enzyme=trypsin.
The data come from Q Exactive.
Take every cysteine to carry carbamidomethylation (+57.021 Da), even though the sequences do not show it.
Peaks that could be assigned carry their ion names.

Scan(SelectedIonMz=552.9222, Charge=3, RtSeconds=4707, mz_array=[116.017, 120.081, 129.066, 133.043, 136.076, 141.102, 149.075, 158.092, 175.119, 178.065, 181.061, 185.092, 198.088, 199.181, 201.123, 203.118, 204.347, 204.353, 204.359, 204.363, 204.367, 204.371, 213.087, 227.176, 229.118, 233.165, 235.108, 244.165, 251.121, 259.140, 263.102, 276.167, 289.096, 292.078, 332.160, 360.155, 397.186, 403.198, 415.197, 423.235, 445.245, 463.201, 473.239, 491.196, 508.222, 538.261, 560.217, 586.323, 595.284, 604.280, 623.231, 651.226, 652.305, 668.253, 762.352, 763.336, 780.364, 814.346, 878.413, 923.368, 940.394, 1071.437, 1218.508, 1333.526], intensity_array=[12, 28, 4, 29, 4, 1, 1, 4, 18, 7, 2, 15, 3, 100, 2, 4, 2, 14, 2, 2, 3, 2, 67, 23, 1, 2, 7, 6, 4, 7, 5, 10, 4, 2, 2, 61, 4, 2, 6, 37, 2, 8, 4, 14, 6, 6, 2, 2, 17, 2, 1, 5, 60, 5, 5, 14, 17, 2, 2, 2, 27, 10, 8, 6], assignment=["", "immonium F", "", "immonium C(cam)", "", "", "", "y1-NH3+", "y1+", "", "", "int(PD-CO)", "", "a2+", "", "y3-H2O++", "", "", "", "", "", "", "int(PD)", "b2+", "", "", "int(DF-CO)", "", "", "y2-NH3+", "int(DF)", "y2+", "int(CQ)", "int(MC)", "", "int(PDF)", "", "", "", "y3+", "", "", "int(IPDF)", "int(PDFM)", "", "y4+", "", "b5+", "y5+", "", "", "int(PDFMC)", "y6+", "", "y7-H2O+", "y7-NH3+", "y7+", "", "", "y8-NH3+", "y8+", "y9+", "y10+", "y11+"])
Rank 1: IIPDFMCQGGDFTR 99%
Monoisotopic mass: 1655.7436 Da
Neutral mass: 1655.745 Da
Order taken from the database: none